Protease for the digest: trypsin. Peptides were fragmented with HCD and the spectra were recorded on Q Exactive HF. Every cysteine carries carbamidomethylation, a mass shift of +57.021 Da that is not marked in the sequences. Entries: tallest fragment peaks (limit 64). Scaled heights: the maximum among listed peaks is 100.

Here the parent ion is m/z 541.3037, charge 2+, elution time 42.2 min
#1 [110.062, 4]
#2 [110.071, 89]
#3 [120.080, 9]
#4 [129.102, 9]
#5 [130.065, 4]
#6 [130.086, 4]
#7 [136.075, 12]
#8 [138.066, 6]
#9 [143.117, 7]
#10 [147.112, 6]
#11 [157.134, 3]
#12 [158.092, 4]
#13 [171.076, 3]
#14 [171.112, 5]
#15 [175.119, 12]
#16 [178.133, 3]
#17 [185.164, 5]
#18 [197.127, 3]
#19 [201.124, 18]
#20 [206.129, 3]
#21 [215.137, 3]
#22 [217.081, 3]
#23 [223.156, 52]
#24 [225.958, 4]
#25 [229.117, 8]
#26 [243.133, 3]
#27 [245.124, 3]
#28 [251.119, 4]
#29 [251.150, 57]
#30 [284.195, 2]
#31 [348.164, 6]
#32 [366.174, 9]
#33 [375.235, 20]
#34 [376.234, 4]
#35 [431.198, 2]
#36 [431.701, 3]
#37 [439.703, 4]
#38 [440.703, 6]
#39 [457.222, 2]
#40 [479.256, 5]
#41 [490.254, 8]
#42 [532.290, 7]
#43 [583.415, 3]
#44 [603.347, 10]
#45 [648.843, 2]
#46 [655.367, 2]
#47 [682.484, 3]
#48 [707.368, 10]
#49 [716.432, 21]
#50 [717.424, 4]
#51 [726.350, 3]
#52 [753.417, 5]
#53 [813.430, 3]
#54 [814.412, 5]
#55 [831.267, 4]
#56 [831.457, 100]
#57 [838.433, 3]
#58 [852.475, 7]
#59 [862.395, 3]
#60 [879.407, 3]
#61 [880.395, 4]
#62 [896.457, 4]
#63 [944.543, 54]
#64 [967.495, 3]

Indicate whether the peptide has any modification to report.
No reportable modification.

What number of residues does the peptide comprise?
Peptide length = 9 residues.

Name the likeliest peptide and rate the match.
1. HLDLLDLSR (prob. 99%)

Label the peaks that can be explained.
110.071 [imm(H)]; 158.092 [y1-NH3+]; 175.119 [y1+]; 201.124 [internal LS]; 223.156 [a2+]; 229.117 [internal LD]; 245.124 [y2-NH3+]; 251.150 [b2+]; 348.164 [b3-H2O+]; 366.174 [b3+]; 375.235 [y3+]; 479.256 [b4+]; 603.347 [y5+]; 707.368 [b6+]; 716.432 [y6+]; 831.457 [y7+]; 944.543 [y8+]